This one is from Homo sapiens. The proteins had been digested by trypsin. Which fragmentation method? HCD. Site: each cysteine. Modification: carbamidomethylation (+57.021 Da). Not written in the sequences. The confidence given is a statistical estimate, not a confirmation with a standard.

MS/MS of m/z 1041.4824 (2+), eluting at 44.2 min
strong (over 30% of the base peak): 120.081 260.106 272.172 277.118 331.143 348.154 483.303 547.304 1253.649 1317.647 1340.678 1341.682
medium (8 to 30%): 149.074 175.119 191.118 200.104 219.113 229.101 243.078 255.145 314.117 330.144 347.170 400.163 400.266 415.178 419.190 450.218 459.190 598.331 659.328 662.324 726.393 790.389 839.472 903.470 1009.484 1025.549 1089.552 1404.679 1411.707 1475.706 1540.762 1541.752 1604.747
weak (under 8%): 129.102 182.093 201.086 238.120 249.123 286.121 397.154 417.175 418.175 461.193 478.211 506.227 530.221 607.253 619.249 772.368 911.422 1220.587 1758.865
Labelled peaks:
175.119  y1 +R
272.172  y2 +P
400.266  y3 +K
547.304  y4 +M(ox)
662.324  y5 +D
790.389  y6 +Q
903.470  y7 +L
1089.552  y8 +W
1220.587  y9 +M
1317.647  y10 +P
659.328  y10^2
1404.679  y11 +S
1475.706  y12 +A
1604.747  y13 +E
260.106  b2 +MQ
331.143  b3 +A
478.211  b4 +F
607.253  b5 +E
255.145  y2-17
483.303  y4-64
598.331  y5-64
726.393  y6-64
772.368  y6-18
839.472  y7-64
1025.549  y8-64
1253.649  y10-64
1340.678  y11-64
1411.707  y12-64
1540.762  y13-64
1758.865  y15-64
243.078  b2-17
314.117  b3-17
461.193  b4-17
450.218  a4
1009.484  prec-64^2
191.118  AF-28 internal
200.104  QA internal
201.086  EA internal
219.113  AF internal
229.101  PM internal
249.123  FE-28 internal
277.118  FE internal
330.144  AFE-18 internal
347.170  QAF internal
348.154  AFE internal
415.178  PMW internal
419.190  AFEA internal
120.081  immonium F
1341.682  y11-64 isotope
Interpretation: MQAFEASPMWLQDM(ox)KPR
Match probability: 0.99
Chemical formula: C91H140N24O26S3
Monoisotopic mass: 2080.9533 Da
Protein: V-set and transmembrane domain-containing protein 2A (VSTM2A, Q8TAG5)
Position in protein: 157-173
Organism: Homo sapiens
Precursor neutral mass: 2080.950 Da
Stretches of unproven order: M1-Q2